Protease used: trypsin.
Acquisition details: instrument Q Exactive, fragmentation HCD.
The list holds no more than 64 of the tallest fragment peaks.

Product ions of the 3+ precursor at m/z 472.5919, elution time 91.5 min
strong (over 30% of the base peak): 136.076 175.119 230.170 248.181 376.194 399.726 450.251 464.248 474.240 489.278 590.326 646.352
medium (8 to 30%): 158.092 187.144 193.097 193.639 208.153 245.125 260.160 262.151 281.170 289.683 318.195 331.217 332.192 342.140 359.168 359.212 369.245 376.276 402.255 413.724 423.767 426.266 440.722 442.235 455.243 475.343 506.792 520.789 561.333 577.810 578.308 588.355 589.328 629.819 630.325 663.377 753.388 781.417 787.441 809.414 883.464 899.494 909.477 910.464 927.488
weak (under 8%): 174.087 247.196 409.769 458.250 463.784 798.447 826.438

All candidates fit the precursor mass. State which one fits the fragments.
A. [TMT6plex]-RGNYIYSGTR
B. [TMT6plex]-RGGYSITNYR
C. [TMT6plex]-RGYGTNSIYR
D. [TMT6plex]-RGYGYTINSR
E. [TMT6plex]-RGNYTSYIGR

It is D, [TMT6plex]-RGYGYTINSR. b and y ions matched in the spectrum: 2 for A, 5 for B, 5 for C, 15 for D and 2 for E.

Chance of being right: 0.99
Annotated peaks: Imm-Y at 136.076 | y1-NH3 at 158.092 | y1 at 175.119 | b1++ at 193.639 | cleaved tag at 230.170 | y2-NH3 at 245.125 | y2 at 262.151 | b4++ at 332.192 | y3-NH3 at 359.168 | y3 at 376.194 | b5++ at 413.724 | b2-NH3 at 426.266 | b6-H2O++ at 455.243 | b6++ at 464.248 | y4 at 489.278 | b7++ at 520.789 | b8++ at 577.810 | b8++ isotope at 578.308 | b3-NH3 at 589.328 | y5 at 590.326 | b4-NH3 at 646.352 | b4 at 663.377 | y6 at 753.388 | a5 at 798.447 | b5-NH3 at 809.414 | b5 at 826.438 | a6 at 899.494 | b6-H2O at 909.477 | b6-NH3 at 910.464 | b6 at 927.488